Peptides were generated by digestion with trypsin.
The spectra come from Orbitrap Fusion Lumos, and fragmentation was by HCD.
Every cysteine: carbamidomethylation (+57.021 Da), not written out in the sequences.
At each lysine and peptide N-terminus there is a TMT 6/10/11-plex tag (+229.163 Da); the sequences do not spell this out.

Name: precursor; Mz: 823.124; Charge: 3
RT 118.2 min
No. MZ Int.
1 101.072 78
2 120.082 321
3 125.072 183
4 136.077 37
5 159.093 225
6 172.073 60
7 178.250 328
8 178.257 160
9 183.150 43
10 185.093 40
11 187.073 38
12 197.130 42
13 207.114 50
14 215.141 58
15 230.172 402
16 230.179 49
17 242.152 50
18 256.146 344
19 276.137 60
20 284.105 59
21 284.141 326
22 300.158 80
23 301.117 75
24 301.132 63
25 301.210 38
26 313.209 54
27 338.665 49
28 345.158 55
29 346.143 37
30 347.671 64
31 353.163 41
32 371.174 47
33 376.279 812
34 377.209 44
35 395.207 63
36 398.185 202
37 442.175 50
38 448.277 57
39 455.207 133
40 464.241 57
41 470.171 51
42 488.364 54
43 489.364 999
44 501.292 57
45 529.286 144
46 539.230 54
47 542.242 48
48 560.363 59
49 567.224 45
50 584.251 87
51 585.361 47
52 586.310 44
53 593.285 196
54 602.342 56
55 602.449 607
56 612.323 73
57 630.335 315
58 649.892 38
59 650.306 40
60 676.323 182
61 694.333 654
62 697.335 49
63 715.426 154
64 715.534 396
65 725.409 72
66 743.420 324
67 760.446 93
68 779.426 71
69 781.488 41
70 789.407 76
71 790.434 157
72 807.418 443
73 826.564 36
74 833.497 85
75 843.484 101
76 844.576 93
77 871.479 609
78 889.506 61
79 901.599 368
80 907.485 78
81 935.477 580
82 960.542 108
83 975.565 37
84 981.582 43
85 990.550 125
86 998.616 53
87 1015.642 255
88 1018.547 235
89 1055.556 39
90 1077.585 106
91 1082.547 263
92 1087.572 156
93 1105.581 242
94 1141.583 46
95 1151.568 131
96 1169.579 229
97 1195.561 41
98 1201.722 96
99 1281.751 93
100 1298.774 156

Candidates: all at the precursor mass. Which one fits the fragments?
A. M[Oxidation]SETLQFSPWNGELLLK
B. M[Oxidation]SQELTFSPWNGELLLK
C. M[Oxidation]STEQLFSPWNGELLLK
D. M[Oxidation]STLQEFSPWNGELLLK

Option A, M[Oxidation]SETLQFSPWNGELLLK. The b and y ion matches total 18 for A, 15 for B, 16 for C and 15 for D.

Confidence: high
Peak assignments: 489.364 is y2, 376.279 is y1, 694.333 is b4, 871.479 is b6-CH4SO, 602.449 is y3, 935.477 is b6, 807.418 is b5, 230.172 is tag ion, 715.534 is y4, 901.599 is y6, 256.146 is int PW-CO, 284.141 is int PW, 743.420 is b5-CH4SO, 120.082 is F immonium, 630.335 is b4-CH4SO, 1082.547 is b7, 1015.642 is y7, 1105.581 is b8-CH4SO, 1018.547 is b7-CH4SO, 1169.579 is b8, 159.093 is W immonium, 398.185 is int PWN, 593.285 is b3, 676.323 is b4-H2O, 1298.774 is y9, 529.286 is b3-CH4SO, 455.207 is int PWNG, 1151.568 is b8-H2O, 1201.722 is y8, 844.576 is y5, 1281.751 is y9-NH3, 584.251 is int PWNGE, 300.158 is int GEL, 907.485 is a6, 101.072 is Q immonium, 789.407 is b5-H2O, 301.117 is int NGE, 779.426 is a5, 301.132 is int WN, 172.073 is int NG, 276.137 is int QF, 215.141 is int TL, 464.241 is b2, 998.616 is y7-NH3, 242.152 is int LQ, 697.335 is int PWNGEL, 371.174 is int SPW, 1141.583 is a8, 377.209 is b1, 197.130 is int TL-H2O, 353.163 is int SPW-H2O, 185.093 is int SP, 649.892 is y9^2, 187.073 is int GE, 826.564 is y5-H2O